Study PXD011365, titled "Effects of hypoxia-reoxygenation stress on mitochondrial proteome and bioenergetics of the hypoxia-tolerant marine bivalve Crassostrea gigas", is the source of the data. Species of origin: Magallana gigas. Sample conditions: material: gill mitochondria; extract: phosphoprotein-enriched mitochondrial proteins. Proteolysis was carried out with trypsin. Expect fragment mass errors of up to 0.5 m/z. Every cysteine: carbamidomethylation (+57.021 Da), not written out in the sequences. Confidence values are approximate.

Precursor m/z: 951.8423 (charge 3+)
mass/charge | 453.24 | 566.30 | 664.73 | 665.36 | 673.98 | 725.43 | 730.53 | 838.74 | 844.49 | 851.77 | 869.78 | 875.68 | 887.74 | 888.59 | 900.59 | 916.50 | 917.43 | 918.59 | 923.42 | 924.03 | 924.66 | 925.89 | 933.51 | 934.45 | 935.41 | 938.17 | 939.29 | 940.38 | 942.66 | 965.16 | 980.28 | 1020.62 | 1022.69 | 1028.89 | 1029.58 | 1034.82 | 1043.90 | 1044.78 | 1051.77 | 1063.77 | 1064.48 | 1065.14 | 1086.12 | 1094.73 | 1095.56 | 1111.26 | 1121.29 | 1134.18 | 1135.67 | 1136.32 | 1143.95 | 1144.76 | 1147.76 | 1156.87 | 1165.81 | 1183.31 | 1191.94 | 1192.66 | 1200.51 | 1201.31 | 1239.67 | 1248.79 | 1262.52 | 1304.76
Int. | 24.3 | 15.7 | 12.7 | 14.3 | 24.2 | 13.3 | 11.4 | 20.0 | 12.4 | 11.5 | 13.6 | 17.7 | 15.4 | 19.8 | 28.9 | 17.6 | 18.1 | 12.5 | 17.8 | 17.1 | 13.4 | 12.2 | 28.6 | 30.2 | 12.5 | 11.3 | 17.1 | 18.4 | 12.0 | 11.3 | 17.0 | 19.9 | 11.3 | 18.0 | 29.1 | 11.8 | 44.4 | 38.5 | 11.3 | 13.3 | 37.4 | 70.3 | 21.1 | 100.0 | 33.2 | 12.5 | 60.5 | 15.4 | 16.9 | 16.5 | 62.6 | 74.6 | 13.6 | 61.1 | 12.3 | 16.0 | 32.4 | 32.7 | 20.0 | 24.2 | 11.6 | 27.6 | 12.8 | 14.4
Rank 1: VEQIAAIAQELNLLEYHDVLTVNTR at M+1 0.65 or VEQIAAIAQELN(deam)LLEYHDVLTVNTR 0.15 or something else 0.20
Ion assignments for the first candidate: 917.43 -> y8+, 673.98 -> y11++, 730.53 -> y12++, 965.16 -> y16++, 1028.89 -> y17++, 1064.48 -> y18++, 1121.29 -> y19++, 1156.87 -> y20++, 1191.94 -> y21++, 1248.79 -> y22++, 875.68 -> y23+++, 725.43 -> b7+, 453.24 -> b4-NH3+, 918.59 -> y8+ isotope